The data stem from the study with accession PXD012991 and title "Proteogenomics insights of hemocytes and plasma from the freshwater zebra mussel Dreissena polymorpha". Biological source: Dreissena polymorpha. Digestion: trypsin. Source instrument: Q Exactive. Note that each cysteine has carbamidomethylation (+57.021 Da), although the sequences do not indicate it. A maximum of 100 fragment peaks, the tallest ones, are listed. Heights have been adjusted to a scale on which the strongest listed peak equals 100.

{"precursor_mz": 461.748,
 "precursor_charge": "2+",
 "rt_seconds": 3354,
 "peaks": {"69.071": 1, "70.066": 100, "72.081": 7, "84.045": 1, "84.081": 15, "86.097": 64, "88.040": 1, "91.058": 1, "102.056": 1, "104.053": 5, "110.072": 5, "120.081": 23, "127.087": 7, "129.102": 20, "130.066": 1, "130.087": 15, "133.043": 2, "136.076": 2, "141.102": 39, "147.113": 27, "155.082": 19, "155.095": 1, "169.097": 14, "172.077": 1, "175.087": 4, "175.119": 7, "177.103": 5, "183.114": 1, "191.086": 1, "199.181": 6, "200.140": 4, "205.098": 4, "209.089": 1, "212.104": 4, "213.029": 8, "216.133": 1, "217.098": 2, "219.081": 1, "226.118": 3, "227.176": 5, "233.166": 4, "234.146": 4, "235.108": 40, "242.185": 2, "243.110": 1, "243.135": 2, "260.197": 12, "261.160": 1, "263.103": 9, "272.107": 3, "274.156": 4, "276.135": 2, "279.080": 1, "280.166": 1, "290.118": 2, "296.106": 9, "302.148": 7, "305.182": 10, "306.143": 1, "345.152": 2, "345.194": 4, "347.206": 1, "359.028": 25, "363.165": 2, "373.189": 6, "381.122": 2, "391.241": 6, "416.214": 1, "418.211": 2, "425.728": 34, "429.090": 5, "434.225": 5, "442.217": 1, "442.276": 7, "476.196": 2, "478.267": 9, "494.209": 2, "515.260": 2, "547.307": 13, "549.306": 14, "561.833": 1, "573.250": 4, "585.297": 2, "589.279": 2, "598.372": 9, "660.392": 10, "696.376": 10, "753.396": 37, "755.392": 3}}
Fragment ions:
147.11	y1 +K
234.15	y2 +S
305.18	y3 +A
434.23	y4 +E
547.31	y5 +L
274.16	y5^2
660.39	y6 +I
263.10	b2 +DF
129.10	y1-H2O
130.09	y1-NH3
216.13	y2-H2O
416.21	y4-H2O
88.04	a1
235.11	a2
84.05	E-H2O immonium
84.08	K-NH3 immonium
86.10	L/I immonium
102.06	E immonium
120.08	F immonium
Top candidate: DFILEASK
P(correct): 0.99
Modified residues: none
Formula: C42H67N9O14
Calculated monoisotopic mass: 921.4807 Da
Bond coverage: 6 of 7
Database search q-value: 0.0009
Precursor neutral mass: 921.481 Da